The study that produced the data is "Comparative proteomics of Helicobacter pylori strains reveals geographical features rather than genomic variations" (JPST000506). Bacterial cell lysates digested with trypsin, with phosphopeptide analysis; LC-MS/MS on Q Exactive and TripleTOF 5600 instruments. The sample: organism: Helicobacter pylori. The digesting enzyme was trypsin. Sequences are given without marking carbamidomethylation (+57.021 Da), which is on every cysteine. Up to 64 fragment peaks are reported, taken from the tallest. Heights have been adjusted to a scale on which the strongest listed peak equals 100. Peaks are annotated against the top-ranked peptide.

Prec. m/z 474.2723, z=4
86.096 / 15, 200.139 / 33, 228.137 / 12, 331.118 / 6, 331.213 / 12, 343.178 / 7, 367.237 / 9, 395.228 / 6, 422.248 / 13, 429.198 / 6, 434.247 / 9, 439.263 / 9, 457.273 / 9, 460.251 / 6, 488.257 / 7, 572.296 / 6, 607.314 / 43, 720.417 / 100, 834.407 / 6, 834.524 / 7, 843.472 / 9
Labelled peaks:
720.417: y13(2+)
834.407: y15(2+) +NN
200.139: y2-18
86.096: L/I immonium
Top candidate: LLNNQAHSSDIKLIEAK
Chance of being right: 60%